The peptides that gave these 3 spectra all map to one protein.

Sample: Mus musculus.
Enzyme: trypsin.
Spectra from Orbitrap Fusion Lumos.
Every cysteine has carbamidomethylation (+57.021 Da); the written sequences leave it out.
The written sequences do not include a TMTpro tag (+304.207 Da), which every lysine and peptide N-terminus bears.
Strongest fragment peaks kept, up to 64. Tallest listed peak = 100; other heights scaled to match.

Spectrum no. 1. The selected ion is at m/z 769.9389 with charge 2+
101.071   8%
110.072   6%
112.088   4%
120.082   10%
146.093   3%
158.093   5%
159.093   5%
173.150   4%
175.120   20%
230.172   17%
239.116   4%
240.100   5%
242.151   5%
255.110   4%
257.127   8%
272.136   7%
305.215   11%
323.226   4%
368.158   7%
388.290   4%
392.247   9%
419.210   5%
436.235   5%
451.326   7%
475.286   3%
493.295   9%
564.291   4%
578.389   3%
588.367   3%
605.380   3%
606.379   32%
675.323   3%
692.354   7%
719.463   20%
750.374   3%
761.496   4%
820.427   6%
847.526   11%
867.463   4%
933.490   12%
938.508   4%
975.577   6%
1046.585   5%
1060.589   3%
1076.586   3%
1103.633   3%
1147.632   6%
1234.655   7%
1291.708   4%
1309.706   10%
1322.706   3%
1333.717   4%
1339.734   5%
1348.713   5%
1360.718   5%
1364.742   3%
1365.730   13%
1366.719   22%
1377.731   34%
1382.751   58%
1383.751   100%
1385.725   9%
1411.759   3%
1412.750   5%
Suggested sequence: STILQQQFNR
Estimated probability: 99%
Fragment assignments: 606.38: b3; 719.46: b4; 175.12: y1; 933.49: y7; 305.22: cleaved tag; 847.53: b5; 120.08: immonium F; 392.25: b1; 493.30: b2; 101.07: immonium Q; 692.35: y5; 272.14: y2-17; 1147.63: y9; 975.58: b6; 158.09: y1-17; 1046.59: y8; 436.24: y3; 419.21: y3-17; 564.29: y4; 112.09: immonium R-17; 588.37: b3-18; 578.39: a3; 475.29: b2-18; 675.32: y5-17; 1103.63: b7; 1364.74: b9

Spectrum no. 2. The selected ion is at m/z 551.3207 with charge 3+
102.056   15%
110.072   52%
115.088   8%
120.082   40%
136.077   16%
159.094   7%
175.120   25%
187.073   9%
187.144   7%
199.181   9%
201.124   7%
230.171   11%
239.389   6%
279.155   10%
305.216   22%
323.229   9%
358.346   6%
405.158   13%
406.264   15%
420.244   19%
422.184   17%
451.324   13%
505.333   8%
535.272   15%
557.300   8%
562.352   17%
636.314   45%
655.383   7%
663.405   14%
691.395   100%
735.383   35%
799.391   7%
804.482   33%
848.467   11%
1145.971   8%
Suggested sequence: TVGELLVTICSR
Estimated probability: 99%
Fragment assignments: 691.40: b4; 636.31: y5; 735.38: y6; 804.48: b5; 175.12: y1; 305.22: cleaved tag; 422.18: y3; 562.35: b3; 406.26: b1; 102.06: immonium E; 535.27: y4; 663.41: a4; 405.16: y3-17; 848.47: y7; 187.07: GE internal; 505.33: b2; 201.12: VT internal

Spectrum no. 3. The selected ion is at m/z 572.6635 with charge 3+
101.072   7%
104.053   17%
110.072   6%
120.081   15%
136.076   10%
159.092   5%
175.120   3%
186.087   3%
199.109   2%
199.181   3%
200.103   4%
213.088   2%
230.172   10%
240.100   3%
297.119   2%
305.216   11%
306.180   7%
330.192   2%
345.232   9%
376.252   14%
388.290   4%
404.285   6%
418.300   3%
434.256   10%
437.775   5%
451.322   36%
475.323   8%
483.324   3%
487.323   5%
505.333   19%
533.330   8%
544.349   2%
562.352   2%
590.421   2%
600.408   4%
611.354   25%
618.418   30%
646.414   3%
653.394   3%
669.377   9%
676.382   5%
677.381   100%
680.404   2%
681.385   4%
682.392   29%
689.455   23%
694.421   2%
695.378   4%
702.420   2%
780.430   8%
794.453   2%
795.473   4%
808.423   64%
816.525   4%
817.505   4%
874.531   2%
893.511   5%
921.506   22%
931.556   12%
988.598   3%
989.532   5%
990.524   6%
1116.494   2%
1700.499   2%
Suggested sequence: AVSDMLIACK
Estimated probability: 99%
Fragment assignments: 677.38: b4; 808.42: b5; 451.32: y1; 682.39: y3; 611.35: y2; 921.51: b6; 104.05: immonium M; 376.25: b1; 305.22: cleaved tag; 780.43: a5; 475.32: b2; 306.18: y2^2; 893.51: a6; 795.47: y4; 562.35: b3; 544.35: b3-18

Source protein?
Talin-2 (Tln2, Q71LX4).